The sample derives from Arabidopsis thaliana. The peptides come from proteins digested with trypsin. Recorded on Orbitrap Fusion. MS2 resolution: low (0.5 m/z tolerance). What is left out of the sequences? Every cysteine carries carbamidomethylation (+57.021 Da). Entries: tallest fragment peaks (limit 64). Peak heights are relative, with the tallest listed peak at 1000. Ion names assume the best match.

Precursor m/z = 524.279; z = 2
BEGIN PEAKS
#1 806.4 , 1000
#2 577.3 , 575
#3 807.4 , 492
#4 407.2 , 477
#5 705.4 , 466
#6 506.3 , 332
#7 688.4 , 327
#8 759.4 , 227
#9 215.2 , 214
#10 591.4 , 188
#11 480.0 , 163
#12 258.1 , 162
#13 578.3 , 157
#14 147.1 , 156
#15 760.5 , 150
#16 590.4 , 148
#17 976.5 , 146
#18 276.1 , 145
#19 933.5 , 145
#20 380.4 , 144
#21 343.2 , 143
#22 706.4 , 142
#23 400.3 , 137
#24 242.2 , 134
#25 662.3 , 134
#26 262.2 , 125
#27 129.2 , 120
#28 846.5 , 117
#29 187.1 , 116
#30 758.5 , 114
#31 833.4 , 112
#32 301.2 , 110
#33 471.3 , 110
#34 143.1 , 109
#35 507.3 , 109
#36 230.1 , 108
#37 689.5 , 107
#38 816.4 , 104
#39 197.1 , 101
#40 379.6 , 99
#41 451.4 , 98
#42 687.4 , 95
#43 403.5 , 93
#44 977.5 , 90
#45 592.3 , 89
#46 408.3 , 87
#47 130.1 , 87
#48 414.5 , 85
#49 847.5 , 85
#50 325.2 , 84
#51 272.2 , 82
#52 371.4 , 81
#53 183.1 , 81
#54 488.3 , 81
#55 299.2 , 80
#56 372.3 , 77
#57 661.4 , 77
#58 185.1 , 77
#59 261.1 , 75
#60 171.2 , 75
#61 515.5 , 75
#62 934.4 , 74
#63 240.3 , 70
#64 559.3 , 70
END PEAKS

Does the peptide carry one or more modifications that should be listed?
No modification to report.

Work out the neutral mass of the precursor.
1046.543 Da; that is (m/z − 1.00728) times 2.

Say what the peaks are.
- 147.1: y(1)
- 276.1: y(2)
- 407.2: y(3)
- 506.3: y(4)
- 577.3: y(5)
- 705.4: y(6)
- 806.4: y(7)
- 976.5: y(9)
- 129.2: b(2)
- 242.2: b(3)
- 343.2: b(4)
- 471.3: b(5)
- 488.3: y(4)-H2O
- 559.3: y(5)-H2O
- 687.4: y(6)-H2O
- 325.2: b(4)-H2O
- 515.5: p-H2O²⁺
- 408.3: y(3) iso1
- 507.3: y(4) iso1
- 578.3: y(5) iso1
- 706.4: y(6) iso1
- 807.4: y(7) iso1
- 977.5: y(9) iso1

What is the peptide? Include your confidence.
AGLTQAVMEK [99%]

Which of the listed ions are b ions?
b2, b3, b4 and b5.

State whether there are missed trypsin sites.
It has none.